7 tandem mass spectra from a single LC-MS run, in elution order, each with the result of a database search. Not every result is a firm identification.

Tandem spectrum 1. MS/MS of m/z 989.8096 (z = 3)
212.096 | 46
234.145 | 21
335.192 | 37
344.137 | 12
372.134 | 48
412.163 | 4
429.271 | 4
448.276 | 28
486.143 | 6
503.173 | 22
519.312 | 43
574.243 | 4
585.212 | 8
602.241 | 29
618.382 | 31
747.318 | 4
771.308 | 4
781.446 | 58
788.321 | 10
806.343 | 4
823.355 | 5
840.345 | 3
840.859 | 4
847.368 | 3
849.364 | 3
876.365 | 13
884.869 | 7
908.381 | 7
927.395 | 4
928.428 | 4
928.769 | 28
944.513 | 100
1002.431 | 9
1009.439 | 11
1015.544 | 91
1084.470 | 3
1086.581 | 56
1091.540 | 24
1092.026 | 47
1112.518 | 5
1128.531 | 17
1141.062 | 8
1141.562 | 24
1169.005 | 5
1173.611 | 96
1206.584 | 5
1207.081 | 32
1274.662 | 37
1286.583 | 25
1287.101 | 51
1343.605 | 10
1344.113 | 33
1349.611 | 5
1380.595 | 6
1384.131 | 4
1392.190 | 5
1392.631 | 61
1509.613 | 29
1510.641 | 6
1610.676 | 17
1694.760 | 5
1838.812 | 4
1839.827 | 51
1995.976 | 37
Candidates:
1) ALPNC[Carbamidomethyl]MVWRPAD[Dehydrated]GNETSAAYYVALTSK (0.75)
2) ALPNC[Carbamidomethyl]MVWRPADGNE[Dehydrated]TSAAYYVALTSK (0.10)
3) something unlisted (0.15)
The doubt is over which residue is modified.
Observed mass: 2966.407 Da
Identified fragments for the first candidate:
212.096 | 46 = ?
234.145 | 21 = y2
335.192 | 37 = y3
344.137 | 12 = ?
372.134 | 48 = int PNC[Carbamidomethyl]
412.163 | 4 = ?
429.271 | 4 = ?
448.276 | 28 = y4
486.143 | 6 = ?
503.173 | 22 = int PNC[Carbamidomethyl]M
519.312 | 43 = y5
574.243 | 4 = ?
585.212 | 8 = ?
602.241 | 29 = int PNC[Carbamidomethyl]MV
618.382 | 31 = y6
747.318 | 4 = ?
771.308 | 4 = ?
781.446 | 58 = y7
788.321 | 10 = int PNC[Carbamidomethyl]MVW
806.343 | 4 = ?
823.355 | 5 = ?
840.345 | 3 = ?
840.859 | 4 = ?
847.368 | 3 = ?
849.364 | 3 = ?
876.365 | 13 = ?
884.869 | 7 = ?
908.381 | 7 = ?
927.395 | 4 = ?
928.428 | 4 = y25+++
928.769 | 28 = ?
944.513 | 100 = y8
1002.431 | 9 = ?
1009.439 | 11 = ?
1015.544 | 91 = y9
1084.470 | 3 = ?
1086.581 | 56 = y10
1091.540 | 24 = y20++
1092.026 | 47 = ?
1112.518 | 5 = ?
1128.531 | 17 = b9
1141.062 | 8 = y21++
1141.562 | 24 = ?
1169.005 | 5 = ?
1173.611 | 96 = y11
1206.584 | 5 = y22++
1207.081 | 32 = ?
1274.662 | 37 = y12
1286.583 | 25 = ?
1287.101 | 51 = ?
1343.605 | 10 = y24++
1344.113 | 33 = ?
1349.611 | 5 = ?
1380.595 | 6 = ?
1384.131 | 4 = ?
1392.190 | 5 = ?
1392.631 | 61 = ?
1509.613 | 29 = ?
1510.641 | 6 = ?
1610.676 | 17 = ?
1694.760 | 5 = ?
1838.812 | 4 = ?
1839.827 | 51 = ?
1995.976 | 37 = y19

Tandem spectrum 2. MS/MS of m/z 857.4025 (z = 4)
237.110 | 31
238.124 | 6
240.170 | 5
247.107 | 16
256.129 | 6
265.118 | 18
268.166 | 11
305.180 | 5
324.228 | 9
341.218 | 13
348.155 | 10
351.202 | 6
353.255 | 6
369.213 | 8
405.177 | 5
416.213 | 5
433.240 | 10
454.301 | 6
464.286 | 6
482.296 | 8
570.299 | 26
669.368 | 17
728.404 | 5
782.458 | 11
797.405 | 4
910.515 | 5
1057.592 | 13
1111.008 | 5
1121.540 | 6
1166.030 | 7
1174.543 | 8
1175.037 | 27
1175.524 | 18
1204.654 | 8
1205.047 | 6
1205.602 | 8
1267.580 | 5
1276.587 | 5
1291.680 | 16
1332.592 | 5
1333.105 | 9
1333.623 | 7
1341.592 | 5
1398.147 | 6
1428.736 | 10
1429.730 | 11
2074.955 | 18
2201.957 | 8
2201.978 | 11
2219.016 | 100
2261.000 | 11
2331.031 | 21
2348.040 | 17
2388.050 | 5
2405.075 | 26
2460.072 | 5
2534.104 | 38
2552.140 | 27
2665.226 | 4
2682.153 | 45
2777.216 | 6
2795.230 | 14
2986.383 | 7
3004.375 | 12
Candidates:
1) YTTGPILFGEPC[Glutathione]TNAQHSFFQLVHQGTK (0.80)
2) something unlisted (0.20)
Observed mass: 3425.581 Da
Identified fragments:
237.110 | 31 = ?
238.124 | 6 = ?
240.170 | 5 = ?
247.107 | 16 = b2-H2O
256.129 | 6 = int TGP
265.118 | 18 = b2
268.166 | 11 = int GPI
305.180 | 5 = y3
324.228 | 9 = int PIL
341.218 | 13 = int QLV
348.155 | 10 = b3-H2O
351.202 | 6 = ?
353.255 | 6 = ?
369.213 | 8 = int TGPI
405.177 | 5 = b4-H2O
416.213 | 5 = y4-NH3
433.240 | 10 = y4
454.301 | 6 = ?
464.286 | 6 = ?
482.296 | 8 = ?
570.299 | 26 = y5
669.368 | 17 = y6
728.404 | 5 = b7-H2O
782.458 | 11 = y7
797.405 | 4 = ?
910.515 | 5 = y8
1057.592 | 13 = y9
1111.008 | 5 = ?
1121.540 | 6 = ?
1166.030 | 7 = y18-NH3++
1174.543 | 8 = y18++
1175.037 | 27 = ?
1175.524 | 18 = ?
1204.654 | 8 = y10
1205.047 | 6 = ?
1205.602 | 8 = ?
1267.580 | 5 = y20++
1276.587 | 5 = ?
1291.680 | 16 = y11
1332.592 | 5 = y21-NH3++
1333.105 | 9 = y21-NH3++ iso1
1333.623 | 7 = ?
1341.592 | 5 = ?
1398.147 | 6 = ?
1428.736 | 10 = y12
1429.730 | 11 = y12 iso1
2074.955 | 18 = ?
2201.957 | 8 = ?
2201.978 | 11 = ?
2219.016 | 100 = ?
2261.000 | 11 = ?
2331.031 | 21 = y18-NH3
2348.040 | 17 = y18
2388.050 | 5 = ?
2405.075 | 26 = ?
2460.072 | 5 = y19-NH3
2534.104 | 38 = y20
2552.140 | 27 = ?
2665.226 | 4 = ?
2682.153 | 45 = ?
2777.216 | 6 = y22-NH3
2795.230 | 14 = ?
2986.383 | 7 = y24-H2O
3004.375 | 12 = y24

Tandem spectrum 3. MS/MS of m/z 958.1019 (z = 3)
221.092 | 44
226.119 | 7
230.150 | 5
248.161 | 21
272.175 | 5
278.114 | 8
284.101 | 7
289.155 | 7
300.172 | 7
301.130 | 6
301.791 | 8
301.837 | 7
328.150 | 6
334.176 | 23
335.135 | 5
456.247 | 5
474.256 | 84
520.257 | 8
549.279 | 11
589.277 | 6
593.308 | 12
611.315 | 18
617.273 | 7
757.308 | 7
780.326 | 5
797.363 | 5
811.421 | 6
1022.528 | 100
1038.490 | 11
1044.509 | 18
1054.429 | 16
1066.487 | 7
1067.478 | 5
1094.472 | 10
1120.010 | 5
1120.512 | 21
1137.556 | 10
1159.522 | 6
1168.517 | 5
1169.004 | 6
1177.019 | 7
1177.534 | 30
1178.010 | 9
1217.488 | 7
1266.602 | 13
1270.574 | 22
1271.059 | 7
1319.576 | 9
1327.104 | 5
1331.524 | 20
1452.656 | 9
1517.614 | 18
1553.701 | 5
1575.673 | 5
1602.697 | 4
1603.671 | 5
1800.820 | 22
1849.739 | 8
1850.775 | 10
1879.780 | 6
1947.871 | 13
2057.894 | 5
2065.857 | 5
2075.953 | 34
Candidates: unassigned
Observed mass: 2871.284 Da

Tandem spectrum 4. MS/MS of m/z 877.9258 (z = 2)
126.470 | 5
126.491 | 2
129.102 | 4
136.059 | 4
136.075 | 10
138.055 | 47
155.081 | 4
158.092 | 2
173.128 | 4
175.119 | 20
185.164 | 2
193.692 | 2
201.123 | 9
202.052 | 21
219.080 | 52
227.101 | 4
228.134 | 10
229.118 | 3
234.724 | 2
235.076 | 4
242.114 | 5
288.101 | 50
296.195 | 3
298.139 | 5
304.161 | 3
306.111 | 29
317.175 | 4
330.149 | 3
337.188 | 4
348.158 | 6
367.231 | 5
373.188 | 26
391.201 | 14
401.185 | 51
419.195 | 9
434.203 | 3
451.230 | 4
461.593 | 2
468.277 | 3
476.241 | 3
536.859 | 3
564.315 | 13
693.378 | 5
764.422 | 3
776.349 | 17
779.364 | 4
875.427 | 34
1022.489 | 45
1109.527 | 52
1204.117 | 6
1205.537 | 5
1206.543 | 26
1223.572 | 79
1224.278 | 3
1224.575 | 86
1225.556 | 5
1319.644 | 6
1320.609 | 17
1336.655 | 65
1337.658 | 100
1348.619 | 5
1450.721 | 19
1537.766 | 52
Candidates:
1) AM[Oxidation]SILNSFVN[Ammonia-loss]DIFER (0.75)
2) something unlisted (0.25)
Observed mass: 1753.837 Da
Identified fragments:
126.470 | 5 = ?
126.491 | 2 = ?
129.102 | 4 = ?
136.059 | 4 = ?
136.075 | 10 = ?
138.055 | 47 = ?
155.081 | 4 = b2-CH4SO
158.092 | 2 = y1-NH3
173.128 | 4 = int SI-CO
175.119 | 20 = y1
185.164 | 2 = ?
193.692 | 2 = ?
201.123 | 9 = int SI
202.052 | 21 = ?
219.080 | 52 = b2
227.101 | 4 = ?
228.134 | 10 = int LN
229.118 | 3 = int DI
234.724 | 2 = ?
235.076 | 4 = int M[Oxidation]S
242.114 | 5 = b3-CH4SO
288.101 | 50 = b3-H2O
296.195 | 3 = ?
298.139 | 5 = ?
304.161 | 3 = y2
306.111 | 29 = b3
317.175 | 4 = ?
330.149 | 3 = int M[Oxidation]SI-H2O
337.188 | 4 = ?
348.158 | 6 = int M[Oxidation]SI
367.231 | 5 = ?
373.188 | 26 = ?
391.201 | 14 = a4
401.185 | 51 = b4-H2O
419.195 | 9 = b4
434.203 | 3 = y3-NH3
451.230 | 4 = y3
461.593 | 2 = ?
468.277 | 3 = ?
476.241 | 3 = ?
536.859 | 3 = ?
564.315 | 13 = y4
693.378 | 5 = ?
764.422 | 3 = ?
776.349 | 17 = y6
779.364 | 4 = ?
875.427 | 34 = y7
1022.489 | 45 = y8
1109.527 | 52 = y9
1204.117 | 6 = ?
1205.537 | 5 = ?
1206.543 | 26 = y10-NH3
1223.572 | 79 = y10
1224.278 | 3 = ?
1224.575 | 86 = y10 iso1
1225.556 | 5 = ?
1319.644 | 6 = ?
1320.609 | 17 = ?
1336.655 | 65 = y11
1337.658 | 100 = y11 iso1
1348.619 | 5 = ?
1450.721 | 19 = ?
1537.766 | 52 = ?

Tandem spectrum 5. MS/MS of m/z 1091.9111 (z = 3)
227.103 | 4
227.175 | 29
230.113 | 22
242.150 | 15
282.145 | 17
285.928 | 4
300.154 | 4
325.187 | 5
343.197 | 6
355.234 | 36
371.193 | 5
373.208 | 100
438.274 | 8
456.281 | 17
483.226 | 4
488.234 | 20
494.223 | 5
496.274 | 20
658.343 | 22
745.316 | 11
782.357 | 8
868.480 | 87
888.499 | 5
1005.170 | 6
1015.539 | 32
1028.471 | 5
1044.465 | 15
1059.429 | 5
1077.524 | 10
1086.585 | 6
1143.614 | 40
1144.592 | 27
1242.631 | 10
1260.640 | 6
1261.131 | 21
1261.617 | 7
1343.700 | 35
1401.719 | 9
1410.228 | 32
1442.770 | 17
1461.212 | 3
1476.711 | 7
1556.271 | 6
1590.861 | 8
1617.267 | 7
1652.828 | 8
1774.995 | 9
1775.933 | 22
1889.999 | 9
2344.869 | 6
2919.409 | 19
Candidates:
1) ILQTPTTPNGVDFN[Deamidated]GKFVTVGAFPIGIDPEK (0.60)
2) ILQTPTTPNGVDFNGKFVTVGAFPIGIDPEK as its M+1 isotope (0.20)
3) ILQTPTTPN[Deamidated]GVDFNGKFVTVGAFPIGIDPEK (0.10)
Deamidation and a 13C precursor both add about 1 Da.
Observed mass: 3272.711 Da
Identified fragments for the first candidate:
227.103 | 4 = int PE
227.175 | 29 = b2
230.113 | 22 = int QT
242.150 | 15 = int LQ
282.145 | 17 = int TPT-H2O
285.928 | 4 = ?
300.154 | 4 = int TPT
325.187 | 5 = int LQT-H2O
343.197 | 6 = int LQT
355.234 | 36 = b3
371.193 | 5 = ?
373.208 | 100 = y3
438.274 | 8 = b4-H2O
456.281 | 17 = b4
483.226 | 4 = ?
488.234 | 20 = y4
494.223 | 5 = ?
496.274 | 20 = int PIGID
658.343 | 22 = y6
745.316 | 11 = ?
782.357 | 8 = ?
868.480 | 87 = y8
888.499 | 5 = ?
1005.170 | 6 = ?
1015.539 | 32 = y9
1028.471 | 5 = ?
1044.465 | 15 = ?
1059.429 | 5 = ?
1077.524 | 10 = ?
1086.585 | 6 = y10
1143.614 | 40 = y11
1144.592 | 27 = ?
1242.631 | 10 = ?
1260.640 | 6 = ?
1261.131 | 21 = ?
1261.617 | 7 = ?
1343.700 | 35 = y13
1401.719 | 9 = ?
1410.228 | 32 = ?
1442.770 | 17 = y14
1461.212 | 3 = ?
1476.711 | 7 = ?
1556.271 | 6 = ?
1590.861 | 8 = ?
1617.267 | 7 = ?
1652.828 | 8 = ?
1774.995 | 9 = y17
1775.933 | 22 = ?
1889.999 | 9 = y18
2344.869 | 6 = ?
2919.409 | 19 = ?

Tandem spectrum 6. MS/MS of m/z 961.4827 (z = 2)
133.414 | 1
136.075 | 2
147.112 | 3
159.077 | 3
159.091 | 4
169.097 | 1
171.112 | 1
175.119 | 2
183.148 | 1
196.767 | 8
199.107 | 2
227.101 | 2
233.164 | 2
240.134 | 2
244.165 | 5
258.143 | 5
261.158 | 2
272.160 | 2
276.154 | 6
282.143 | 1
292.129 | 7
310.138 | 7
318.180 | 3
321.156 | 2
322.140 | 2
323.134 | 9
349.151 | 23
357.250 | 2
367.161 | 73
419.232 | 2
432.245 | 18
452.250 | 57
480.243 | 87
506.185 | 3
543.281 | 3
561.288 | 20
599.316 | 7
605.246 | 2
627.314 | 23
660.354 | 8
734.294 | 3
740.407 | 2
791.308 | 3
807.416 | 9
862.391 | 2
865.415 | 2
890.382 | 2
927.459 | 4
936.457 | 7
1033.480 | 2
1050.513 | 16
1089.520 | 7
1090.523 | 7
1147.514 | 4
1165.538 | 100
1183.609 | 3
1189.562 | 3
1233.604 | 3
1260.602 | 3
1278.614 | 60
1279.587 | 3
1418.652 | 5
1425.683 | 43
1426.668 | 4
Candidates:
1) QPTGLFIN[Deamidated]NEFVEGVEK (0.98)
Backbone bonds with an ion: 11 of 16
Observed mass: 1920.951 Da
Identified fragments:
133.414 | 1 = ?
136.075 | 2 = ?
147.112 | 3 = y1
159.077 | 3 = int TG
159.091 | 4 = ?
169.097 | 1 = ?
171.112 | 1 = int GL
175.119 | 2 = ?
183.148 | 1 = ?
196.767 | 8 = ?
199.107 | 2 = int PT
227.101 | 2 = ?
233.164 | 2 = int LF-CO
240.134 | 2 = ?
244.165 | 5 = ?
258.143 | 5 = y2-H2O
261.158 | 2 = int LF
272.160 | 2 = int TGL
276.154 | 6 = y2
282.143 | 1 = ?
292.129 | 7 = ?
310.138 | 7 = b3-NH3
318.180 | 3 = int GLF
321.156 | 2 = ?
322.140 | 2 = ?
323.134 | 9 = ?
349.151 | 23 = ?
357.250 | 2 = ?
367.161 | 73 = b4-NH3
419.232 | 2 = ?
432.245 | 18 = y4
452.250 | 57 = ?
480.243 | 87 = b5-NH3
506.185 | 3 = int N[Deamidated]NEF
543.281 | 3 = y5-H2O
561.288 | 20 = y5
599.316 | 7 = ?
605.246 | 2 = ?
627.314 | 23 = b6-NH3
660.354 | 8 = y6
734.294 | 3 = ?
740.407 | 2 = b7-NH3
791.308 | 3 = ?
807.416 | 9 = y7
862.391 | 2 = ?
865.415 | 2 = ?
890.382 | 2 = ?
927.459 | 4 = ?
936.457 | 7 = y8
1033.480 | 2 = y9-NH3
1050.513 | 16 = y9
1089.520 | 7 = ?
1090.523 | 7 = ?
1147.514 | 4 = y10-H2O
1165.538 | 100 = y10
1183.609 | 3 = ?
1189.562 | 3 = ?
1233.604 | 3 = ?
1260.602 | 3 = y11-H2O
1278.614 | 60 = y11
1279.587 | 3 = ?
1418.652 | 5 = ?
1425.683 | 43 = y12
1426.668 | 4 = ?

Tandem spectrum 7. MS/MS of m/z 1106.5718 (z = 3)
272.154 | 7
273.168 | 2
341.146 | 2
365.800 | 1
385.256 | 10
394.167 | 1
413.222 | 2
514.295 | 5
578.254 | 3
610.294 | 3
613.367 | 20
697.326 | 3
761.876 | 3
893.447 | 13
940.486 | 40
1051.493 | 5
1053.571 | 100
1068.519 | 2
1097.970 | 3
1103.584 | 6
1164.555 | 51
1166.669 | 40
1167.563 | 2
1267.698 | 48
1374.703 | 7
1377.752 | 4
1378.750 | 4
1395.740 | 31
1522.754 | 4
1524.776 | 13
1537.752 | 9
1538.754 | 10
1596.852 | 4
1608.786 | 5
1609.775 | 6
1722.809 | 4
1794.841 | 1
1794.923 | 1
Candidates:
1) DGVPVSPFHDIPLYANAEQTILN[Ammonia-loss]MVVEIPR (0.40)
2) something unlisted (0.60)
Observed mass: 3316.694 Da
Identified fragments:
272.154 | 7 = ?
273.168 | 2 = ?
341.146 | 2 = ?
365.800 | 1 = ?
385.256 | 10 = y3
394.167 | 1 = ?
413.222 | 2 = ?
514.295 | 5 = y4
578.254 | 3 = ?
610.294 | 3 = int PFHDI
613.367 | 20 = y5
697.326 | 3 = ?
761.876 | 3 = ?
893.447 | 13 = ?
940.486 | 40 = y8
1051.493 | 5 = b10
1053.571 | 100 = y9
1068.519 | 2 = ?
1097.970 | 3 = ?
1103.584 | 6 = ?
1164.555 | 51 = b11
1166.669 | 40 = y10
1167.563 | 2 = ?
1267.698 | 48 = y11
1374.703 | 7 = b13
1377.752 | 4 = y12-H2O
1378.750 | 4 = y12-NH3
1395.740 | 31 = y12
1522.754 | 4 = ?
1524.776 | 13 = y13
1537.752 | 9 = b14
1538.754 | 10 = b14 iso1
1596.852 | 4 = ?
1608.786 | 5 = b15
1609.775 | 6 = b15 iso1
1722.809 | 4 = b16
1794.841 | 1 = ?
1794.923 | 1 = ?

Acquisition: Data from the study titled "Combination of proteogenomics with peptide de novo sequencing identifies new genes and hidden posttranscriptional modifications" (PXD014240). In terms of species, the sample is from Sordaria macrospora. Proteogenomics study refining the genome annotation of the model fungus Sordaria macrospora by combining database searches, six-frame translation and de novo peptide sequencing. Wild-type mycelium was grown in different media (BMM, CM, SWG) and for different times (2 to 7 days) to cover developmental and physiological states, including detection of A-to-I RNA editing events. Recorded for this sample: strain: R19027 (wild type); genotype: wild type; genome: PRJNA391581; material: mycelium; time: 7 days; medium: BMM liquid medium; method: trypsin digestion, pH 8. Protein digestion was performed with trypsin.